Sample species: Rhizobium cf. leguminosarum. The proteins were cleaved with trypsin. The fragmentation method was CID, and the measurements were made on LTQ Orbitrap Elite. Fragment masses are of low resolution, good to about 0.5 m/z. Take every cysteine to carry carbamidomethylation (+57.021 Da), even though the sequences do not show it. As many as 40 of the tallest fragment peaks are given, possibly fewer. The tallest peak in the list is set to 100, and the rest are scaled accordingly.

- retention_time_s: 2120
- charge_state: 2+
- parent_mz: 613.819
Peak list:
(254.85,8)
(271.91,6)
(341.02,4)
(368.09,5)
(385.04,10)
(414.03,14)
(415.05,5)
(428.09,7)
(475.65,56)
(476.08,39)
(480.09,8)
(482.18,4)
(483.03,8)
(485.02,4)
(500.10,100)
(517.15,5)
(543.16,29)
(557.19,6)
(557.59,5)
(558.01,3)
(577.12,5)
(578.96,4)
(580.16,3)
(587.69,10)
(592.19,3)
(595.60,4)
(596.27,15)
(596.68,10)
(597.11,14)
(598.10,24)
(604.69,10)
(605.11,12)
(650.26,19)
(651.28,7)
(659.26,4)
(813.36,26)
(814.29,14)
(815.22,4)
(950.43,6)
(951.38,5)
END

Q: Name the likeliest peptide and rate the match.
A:
- LYHYGLAYAR (almost certain, 99%)

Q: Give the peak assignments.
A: 480.09 y4, 650.26 y6 +GL, 813.36 y7 +Y, 950.43 y8 +H, 475.65 y8(2+), 557.19 y9(2+) +Y, 414.03 b3 +LYH, 577.12 b4 +Y, 604.69 precursor-18(2+), 415.05 b3 iso1, 651.28 y6 iso1, 814.29 y7 iso1, 951.38 y8 iso1

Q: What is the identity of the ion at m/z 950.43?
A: m/z 950.43 is labelled y8, which refers to the last 8 residues (HYGLAYAR), charge 1+.

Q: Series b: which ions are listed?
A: b3 and b4.